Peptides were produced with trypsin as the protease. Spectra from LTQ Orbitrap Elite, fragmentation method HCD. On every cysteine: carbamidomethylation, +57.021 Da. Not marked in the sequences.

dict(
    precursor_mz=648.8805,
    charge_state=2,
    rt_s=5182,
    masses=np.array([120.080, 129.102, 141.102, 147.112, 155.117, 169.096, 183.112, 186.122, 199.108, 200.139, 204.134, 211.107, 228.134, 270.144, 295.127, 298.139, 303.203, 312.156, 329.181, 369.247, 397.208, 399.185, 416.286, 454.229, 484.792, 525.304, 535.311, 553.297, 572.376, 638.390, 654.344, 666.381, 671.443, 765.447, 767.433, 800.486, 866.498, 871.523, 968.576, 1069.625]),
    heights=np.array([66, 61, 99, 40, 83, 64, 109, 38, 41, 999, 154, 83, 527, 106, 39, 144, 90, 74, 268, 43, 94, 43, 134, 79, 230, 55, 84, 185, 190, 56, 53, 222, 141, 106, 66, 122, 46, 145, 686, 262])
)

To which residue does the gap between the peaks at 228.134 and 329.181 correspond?
The difference is 101.047, which corresponds to threonine (T), residue mass 101.048.

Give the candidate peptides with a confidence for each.
* NITPAEVGVLVGK | secure

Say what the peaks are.
147.112 -> y1; 204.134 -> y2; 303.203 -> y3; 416.286 -> y4; 572.376 -> y6; 671.443 -> y7; 800.486 -> y8; 871.523 -> y9; 968.576 -> y10; 484.792 -> y10(2+); 1069.625 -> y11; 535.311 -> y11(2+); 228.134 -> b2; 329.181 -> b3; 129.102 -> y1-H2O; 186.122 -> y2-H2O; 211.107 -> b2-NH3; 312.156 -> b3-NH3; 200.139 -> a2; 141.102 -> internal PA-CO; 169.096 -> internal PA; 199.108 -> internal TP; 270.144 -> internal TPA; 298.139 -> internal PAE; 369.247 -> internal VGVL; 397.208 -> internal PAEV; 399.185 -> internal TPAE; 454.229 -> internal PAEVG; 553.297 -> internal PAEVGV

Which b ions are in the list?
b2 and b3.

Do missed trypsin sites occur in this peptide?
The peptide contains none.